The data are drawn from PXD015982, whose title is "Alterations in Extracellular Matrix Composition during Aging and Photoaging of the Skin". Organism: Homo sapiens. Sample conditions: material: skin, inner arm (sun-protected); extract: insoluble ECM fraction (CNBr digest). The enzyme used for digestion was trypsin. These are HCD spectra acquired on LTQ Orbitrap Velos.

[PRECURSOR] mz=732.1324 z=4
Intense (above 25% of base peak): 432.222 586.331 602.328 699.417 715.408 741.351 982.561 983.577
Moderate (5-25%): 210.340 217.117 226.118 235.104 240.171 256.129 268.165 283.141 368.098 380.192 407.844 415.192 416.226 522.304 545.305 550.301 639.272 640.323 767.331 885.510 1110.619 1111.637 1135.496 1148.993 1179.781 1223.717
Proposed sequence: GPSGEAGTAGPP[+15.9949]GTPGPQGLLGAPGILGLP[+15.9949]GSR (0.30); alternatively GPSGEAGTAGPPGTP[+15.9949]GPQGLLGAPGILGLP[+15.9949]GSR (0.10); alternatively anything else (0.60)
Peak labels (first sequence):
internal PQ: 226.118
internal GTP: 256.129
internal PGI: 268.165
internal GPQ: 283.141
internal PGPQ: 380.192
y4-NH3: 415.192
y4: 432.222
y5: 545.305
internal PGPQGL: 550.301
y6: 602.328
b8-H2O: 639.272
y7: 715.408
b10-H2O: 767.331
y9: 885.510
y10: 982.561
y12: 1110.619
b14-H2O: 1135.496
y13: 1223.717